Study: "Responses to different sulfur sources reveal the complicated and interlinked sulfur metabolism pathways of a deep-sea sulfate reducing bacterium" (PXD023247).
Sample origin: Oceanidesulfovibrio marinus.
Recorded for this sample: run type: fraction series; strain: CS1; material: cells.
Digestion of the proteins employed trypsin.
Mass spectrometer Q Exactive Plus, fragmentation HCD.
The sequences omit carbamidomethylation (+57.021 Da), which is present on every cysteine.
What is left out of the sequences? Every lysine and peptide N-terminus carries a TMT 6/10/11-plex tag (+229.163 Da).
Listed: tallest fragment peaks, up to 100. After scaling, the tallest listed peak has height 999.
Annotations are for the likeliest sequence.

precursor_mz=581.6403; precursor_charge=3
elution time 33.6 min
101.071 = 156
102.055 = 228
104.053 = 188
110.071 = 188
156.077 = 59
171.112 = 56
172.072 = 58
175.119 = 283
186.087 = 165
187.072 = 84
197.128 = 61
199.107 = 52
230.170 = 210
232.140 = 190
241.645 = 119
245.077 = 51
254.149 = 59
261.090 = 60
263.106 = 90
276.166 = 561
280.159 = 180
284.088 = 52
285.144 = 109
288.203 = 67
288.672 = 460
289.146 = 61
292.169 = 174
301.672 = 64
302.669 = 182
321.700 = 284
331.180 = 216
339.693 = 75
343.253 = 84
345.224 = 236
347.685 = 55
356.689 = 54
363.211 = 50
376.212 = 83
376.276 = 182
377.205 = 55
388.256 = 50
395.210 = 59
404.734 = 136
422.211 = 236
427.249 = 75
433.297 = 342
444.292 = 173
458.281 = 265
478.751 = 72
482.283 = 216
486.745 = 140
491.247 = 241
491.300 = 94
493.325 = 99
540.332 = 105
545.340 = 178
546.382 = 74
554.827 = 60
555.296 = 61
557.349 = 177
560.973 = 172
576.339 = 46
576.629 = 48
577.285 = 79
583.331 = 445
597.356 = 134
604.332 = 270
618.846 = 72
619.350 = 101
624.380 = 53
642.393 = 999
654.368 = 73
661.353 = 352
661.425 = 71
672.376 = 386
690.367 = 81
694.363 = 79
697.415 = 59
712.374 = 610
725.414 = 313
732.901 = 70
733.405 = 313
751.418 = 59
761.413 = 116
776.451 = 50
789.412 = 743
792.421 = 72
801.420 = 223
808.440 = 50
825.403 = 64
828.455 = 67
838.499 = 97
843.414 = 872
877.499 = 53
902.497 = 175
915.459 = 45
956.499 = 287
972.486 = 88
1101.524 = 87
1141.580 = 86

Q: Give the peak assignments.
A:
175.119 → y1 +R
288.203 → y2 +L
444.292 → y4 +GV
545.340 → y5 +T
642.393 → y6 +P
321.700 → y6++
828.455 → y8 +GE
343.253 → b1 +I
458.281 → b2 +D
557.349 → b3 +V
672.376 → b4 +D
801.420 → b5 +E
915.459 → b6 +N
972.486 → b7 +G
1101.524 → b8 +E
624.380 → y6-H2O
654.368 → b4-H2O
102.055 → immonium E
230.170 → cleaved tag

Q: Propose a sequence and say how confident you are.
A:
* IDVDENGEPTGVLR (very high)
Probably co-isolated: M[+15.9949]NIGQIMETHLGR, charge 3, m/z 582.31; its peaks: y2 232.140, y3 345.224, y4 482.283, b2 491.247, y5 583.331, b3 604.332, b4 661.353, y6 712.374, b5 789.412, y7 843.414, b6 902.497, y8 956.499, y10 1141.580